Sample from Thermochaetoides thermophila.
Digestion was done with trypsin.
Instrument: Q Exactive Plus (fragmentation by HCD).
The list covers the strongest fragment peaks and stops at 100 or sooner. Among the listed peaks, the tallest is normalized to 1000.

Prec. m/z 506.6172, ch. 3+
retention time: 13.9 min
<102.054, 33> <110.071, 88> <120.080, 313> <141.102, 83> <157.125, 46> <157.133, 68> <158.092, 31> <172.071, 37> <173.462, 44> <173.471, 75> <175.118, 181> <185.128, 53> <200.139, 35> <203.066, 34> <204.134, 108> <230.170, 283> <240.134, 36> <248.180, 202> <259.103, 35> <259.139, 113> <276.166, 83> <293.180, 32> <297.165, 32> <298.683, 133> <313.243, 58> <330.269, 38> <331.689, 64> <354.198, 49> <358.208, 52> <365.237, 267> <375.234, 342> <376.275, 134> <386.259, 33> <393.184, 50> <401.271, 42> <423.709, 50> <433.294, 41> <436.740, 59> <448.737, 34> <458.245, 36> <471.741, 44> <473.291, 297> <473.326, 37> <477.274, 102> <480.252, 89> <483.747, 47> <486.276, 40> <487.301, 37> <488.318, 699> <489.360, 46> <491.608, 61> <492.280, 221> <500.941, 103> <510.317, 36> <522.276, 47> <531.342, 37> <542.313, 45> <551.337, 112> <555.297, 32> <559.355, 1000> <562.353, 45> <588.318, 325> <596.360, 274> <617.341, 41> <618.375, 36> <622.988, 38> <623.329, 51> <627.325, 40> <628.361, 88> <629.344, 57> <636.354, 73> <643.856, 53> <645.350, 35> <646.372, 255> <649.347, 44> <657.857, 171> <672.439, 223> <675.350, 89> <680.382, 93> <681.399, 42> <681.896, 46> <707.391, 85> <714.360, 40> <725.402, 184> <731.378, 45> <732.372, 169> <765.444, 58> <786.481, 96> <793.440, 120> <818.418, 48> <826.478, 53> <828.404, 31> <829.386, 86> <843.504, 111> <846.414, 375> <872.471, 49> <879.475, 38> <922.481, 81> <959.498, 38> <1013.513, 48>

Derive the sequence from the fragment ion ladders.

The precursor, m/z 506.6172 with charge state 3+, has neutral mass 1516.830 Da.

y series read C-terminus first; origin at water plus a proton (19.018):
y1 175.118: +156.100 = R
y2 276.166: +101.048 = T
y3 375.234: +99.068 = V
y4 488.318: +113.084 = L/I
y5 559.355: +71.037 = A
y6 672.439: +113.084 = L/I
y7 786.481: +114.042 = N
y8 843.504: +57.023 = G
Delta (MH+ - last y): 674.33 = a gap, left open

b ladder, read from the N-terminal end, beginning with a proton (1.007):
b2 473.291: +472.284 = maybe D + K(+229.16); order not shown
b3 588.318: +115.027 = D
b4 675.350: +87.032 = S
b5 732.372: +57.022 = G
b6 846.414: +114.042 = N
b7 959.498: +113.084 = L/I

Sequence with mass gaps: [472.284]DSGNLALVTR. Read L as L or I.

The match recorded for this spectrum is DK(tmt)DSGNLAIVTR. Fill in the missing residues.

Gap 472.284 -> DK(tmt) (472.285)
Whole peptide: calculated 1516.841 Da, measured 1516.830.

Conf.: 0.90
Peak assignments:
559.355,y5
488.318,y4
846.414,b6
375.234,y3
588.318,b3
473.291,b2
230.170,tag ion
672.439,y6
175.118,y1
732.372,b5
259.139,y2-NH3
843.504,y8
500.941,precursor-NH3+++
786.481,y7
675.350,b4
480.252,b7++
829.386,b6-NH3
276.166,y2
157.133,LA-CO internal
185.128,LA internal
826.478,y8-NH3
358.208,y3-NH3
423.709,b6++
1013.513,b8-NH3
818.418,a6
471.741,b7-NH3++
617.341,K(tmt)DSG internal
714.360,b5-H2O
959.498,b7
172.071,GN internal
259.103,SGN internal
203.066,DS internal
828.404,b6-H2O
158.092,y1-NH3